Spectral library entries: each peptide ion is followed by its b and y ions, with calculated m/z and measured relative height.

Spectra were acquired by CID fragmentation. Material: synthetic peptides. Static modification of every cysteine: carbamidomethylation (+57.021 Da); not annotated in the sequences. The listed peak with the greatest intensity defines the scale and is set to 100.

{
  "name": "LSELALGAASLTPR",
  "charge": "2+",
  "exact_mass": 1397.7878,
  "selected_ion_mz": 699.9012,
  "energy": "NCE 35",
  "peaks": [[272.1717,21,"y2"],[330.1660,9,"b3"],[373.2194,39,"y3"],[443.2500,7,"b4"],[478.7798,3,"y10++"],[486.3035,15,"y4"],[514.2871,28,"b5"],[535.3218,2,"y11++"],[573.3355,34,"y5"],[599.8431,13,"y12++"],[627.3712,30,"b6"],[643.3591,4,"y13++"],[644.3726,36,"y6"],[684.3926,15,"b7"],[715.4097,20,"y7"],[755.4298,15,"b8"],[772.4312,100,"y8"],[826.4669,21,"b9"],[885.5153,51,"y9"],[913.4989,8,"b10"],[956.5524,25,"y10"],[1026.5830,17,"b11"],[1069.6365,9,"y11"],[1127.6306,15,"b12"]]
}

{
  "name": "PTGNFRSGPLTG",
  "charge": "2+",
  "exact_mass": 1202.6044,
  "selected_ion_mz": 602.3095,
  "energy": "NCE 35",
  "peaks": [[177.0870,3,"y2"],[199.1077,9,"b2"],[256.1292,3,"b3"],[370.1721,9,"b4"],[387.2238,8,"y4"],[409.2012,2,"b8++"],[444.2453,5,"y5"],[457.7276,4,"b9++"],[474.7485,1,"y9++"],[503.2592,1,"y10++"],[514.2696,81,"b10++"],[517.2405,5,"b5"],[531.2773,6,"y6"],[553.7831,8,"y11++"],[564.7935,100,"b11++"],[673.3416,30,"b6"],[687.3784,23,"y7"],[760.3737,12,"b7"],[817.3951,28,"b8"],[834.4468,20,"y8"],[914.4479,2,"b9"],[948.4897,9,"y9"],[1005.5112,81,"y10"],[1027.5320,25,"b10"],[1106.5588,29,"y11"]]
}

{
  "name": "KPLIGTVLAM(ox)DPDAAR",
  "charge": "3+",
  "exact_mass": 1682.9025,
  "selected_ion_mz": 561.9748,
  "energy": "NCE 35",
  "peaks": [[175.1190,3,"y1"],[226.1550,2,"b2"],[246.1561,4,"y2"],[265.1401,26,"y5++"],[317.1932,7,"y3"],[322.6536,11,"y6++"],[339.2391,5,"b3"],[355.2340,1,"b7++"],[396.1713,35,"y7++"],[411.7760,13,"b8++"],[432.2201,70,"y4"],[447.2946,21,"b9++"],[452.3231,22,"b4"],[488.2318,64,"y9++"],[509.3446,2,"b5"],[520.8123,32,"b10++"],[529.2729,100,"y5"],[537.7661,6,"y10++"],[578.3257,59,"b11++"],[610.3923,5,"b6"],[616.8006,6,"y12++"],[626.8521,4,"b12++"],[644.2998,79,"y6"],[673.3427,5,"y13++"],[684.3656,5,"b13++"],[709.4607,39,"b7"],[719.8842,5,"b14++"],[729.8847,2,"y14++"],[755.4027,11,"b15++"],[778.4111,3,"y15++"],[791.3352,71,"y7"],[822.5447,42,"b8"],[862.3723,38,"y8"],[893.5818,22,"b9"],[975.4564,7,"y9"],[1040.6173,3,"b10"],[1155.6442,9,"b11"]]
}

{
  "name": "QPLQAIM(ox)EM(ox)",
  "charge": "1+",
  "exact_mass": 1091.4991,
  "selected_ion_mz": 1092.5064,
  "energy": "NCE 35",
  "peaks": [[339.2027,7,"b3"],[442.1312,100,"y3"],[467.2613,4,"b4"],[538.2984,11,"b5"],[555.2153,40,"y4"],[626.2524,44,"y5"],[651.3824,38,"b6"],[754.3110,58,"y6"],[798.4178,29,"b7"],[867.3951,44,"y7"],[927.4604,71,"b8"],[964.4478,24,"y8"]]
}

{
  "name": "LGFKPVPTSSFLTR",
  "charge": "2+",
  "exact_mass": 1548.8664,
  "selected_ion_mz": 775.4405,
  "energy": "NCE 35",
  "peaks": [[276.1666,5,"y2"],[318.1812,2,"b3"],[446.2762,3,"b4"],[616.8535,10,"y11++"],[642.3973,11,"b6"],[690.3877,3,"y12++"],[718.8984,3,"y13++"],[908.4836,27,"y8"],[1007.5520,3,"y9"],[1104.6047,100,"y10"]]
}

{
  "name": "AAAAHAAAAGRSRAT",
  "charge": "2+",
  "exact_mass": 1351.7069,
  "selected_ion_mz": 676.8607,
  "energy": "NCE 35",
  "peaks": [[214.1186,4,"b3"],[285.1557,3,"b4"],[347.2037,3,"y3"],[395.2199,3,"y8++"],[422.2146,30,"b5"],[434.2358,12,"y4"],[460.2465,3,"b11++"],[466.2570,8,"y10++"],[493.2518,38,"b6"],[503.7625,4,"b12++"],[534.7865,18,"y11++"],[564.2889,26,"b7"],[570.3051,11,"y12++"],[581.8130,100,"b13++"],[590.3369,11,"y5"],[605.8236,12,"y13++"],[617.3316,21,"b14++"],[635.3260,19,"b8"],[641.3422,3,"y14++"],[647.3583,15,"y6"],[706.3631,13,"b9"],[718.3954,4,"y7"],[763.3846,3,"b10"],[789.4326,6,"y8"],[860.4697,11,"y9"],[919.4857,13,"b11"],[931.5068,10,"y10"],[1006.5177,3,"b12"],[1068.5657,3,"y11"]]
}

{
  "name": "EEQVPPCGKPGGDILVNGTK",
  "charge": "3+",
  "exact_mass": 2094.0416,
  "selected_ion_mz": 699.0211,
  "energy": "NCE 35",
  "peaks": [[387.1510,2,"b3"],[486.2195,5,"b4"],[487.2693,1,"y10++"],[535.7957,2,"y11++"],[628.3539,2,"y13++"],[756.8956,3,"y15++"],[805.4219,100,"y16++"],[854.9562,5,"y17++"],[918.9855,2,"y18++"]]
}

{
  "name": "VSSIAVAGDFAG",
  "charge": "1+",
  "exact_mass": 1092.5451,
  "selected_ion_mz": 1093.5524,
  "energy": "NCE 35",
  "peaks": [[458.2609,3,"b5"],[537.2303,14,"y6"],[557.3293,8,"b6"],[628.3665,9,"b7"],[636.2988,16,"y7"],[685.3879,3,"b8"],[707.3359,12,"y8"],[800.4149,24,"b9"],[820.4199,4,"y9"],[907.4520,5,"y10"],[947.4833,67,"b10"],[994.4840,1,"y11"],[1018.5204,100,"b11"]]
}